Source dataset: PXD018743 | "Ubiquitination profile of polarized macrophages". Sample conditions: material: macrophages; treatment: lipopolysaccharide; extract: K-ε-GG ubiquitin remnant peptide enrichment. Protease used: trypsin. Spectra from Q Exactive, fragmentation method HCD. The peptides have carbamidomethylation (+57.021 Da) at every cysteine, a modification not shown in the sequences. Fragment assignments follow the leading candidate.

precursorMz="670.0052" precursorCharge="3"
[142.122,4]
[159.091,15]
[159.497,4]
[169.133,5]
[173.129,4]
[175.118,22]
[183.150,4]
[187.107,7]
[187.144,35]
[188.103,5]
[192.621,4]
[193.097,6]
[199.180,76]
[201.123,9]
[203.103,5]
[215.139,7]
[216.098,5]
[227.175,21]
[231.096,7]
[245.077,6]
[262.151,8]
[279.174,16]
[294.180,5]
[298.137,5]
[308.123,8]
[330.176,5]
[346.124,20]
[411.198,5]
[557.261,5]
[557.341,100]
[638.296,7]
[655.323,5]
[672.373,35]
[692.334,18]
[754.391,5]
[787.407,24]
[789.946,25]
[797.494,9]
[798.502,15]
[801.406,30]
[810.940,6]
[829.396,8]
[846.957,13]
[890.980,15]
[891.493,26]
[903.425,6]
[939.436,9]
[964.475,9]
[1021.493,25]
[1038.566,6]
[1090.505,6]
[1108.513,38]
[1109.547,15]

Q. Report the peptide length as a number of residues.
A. Peptide length = 17 residues.

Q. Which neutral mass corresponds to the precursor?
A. 2006.994 Da, from (m/z − 1.00728) × 3.

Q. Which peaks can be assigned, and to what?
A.
159.091: imm(W)
173.129: a2
175.118: y1
187.107: VS internal
201.123: b2
245.077: ED internal
262.151: y2
279.174: y5++
308.123: SGY internal
330.176: SK(gg) internal
557.341: y5
672.373: y6
787.407: b6
801.406: y7
964.475: y8
1021.493: y9
1090.505: y10-H2O
1108.513: y10

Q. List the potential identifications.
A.
  ISK(gg)SAWLSGYEDPVVSR - 0.90

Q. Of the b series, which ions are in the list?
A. b2 and b6.

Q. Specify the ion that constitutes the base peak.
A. m/z 557.341 is assigned as y5, that is, the last 5 residues (PVVSR), charge 1+.

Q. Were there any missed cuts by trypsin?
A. It has none.

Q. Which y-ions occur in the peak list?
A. y1, y2, y5, y6, y7, y8, y9 and y10.